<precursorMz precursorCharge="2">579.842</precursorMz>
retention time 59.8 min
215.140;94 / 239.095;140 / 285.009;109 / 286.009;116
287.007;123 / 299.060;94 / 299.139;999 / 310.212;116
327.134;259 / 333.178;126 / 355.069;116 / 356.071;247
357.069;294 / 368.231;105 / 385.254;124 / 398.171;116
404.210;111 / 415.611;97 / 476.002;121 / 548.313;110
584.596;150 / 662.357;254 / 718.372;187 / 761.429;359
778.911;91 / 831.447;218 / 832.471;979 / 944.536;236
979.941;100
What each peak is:
333.178: y3
404.210: y4
718.372: y6
831.447: y7
944.536: y8
215.140: b2
310.212: b3-H2O
Shortlist:
  LTLLNK(lac)AADK	0.90
Modified residues: lactylation on K6
Elemental formula: C51H91N13O17
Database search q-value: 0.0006
Protein match: Zinc finger CCCH domain-containing protein 18 (ZC3H18, Q86VM9)
Organism: Homo sapiens
Neutral mass: 1157.669 Da
Residues whose order the peaks leave open: L1-T2, N5-K6, A8-K10

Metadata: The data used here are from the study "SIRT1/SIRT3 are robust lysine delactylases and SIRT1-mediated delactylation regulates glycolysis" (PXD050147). The biological material was derived from Homo sapiens. Experimental condition: strain: HepG2; material: cells; health: hepatoblastoma; genotype: SIRT1 knockout; extract: lysine lactylation peptide enrichment (pan anti-Kla). The digestion used trypsin. Instrument: Q Exactive HF (fragmentation by HCD).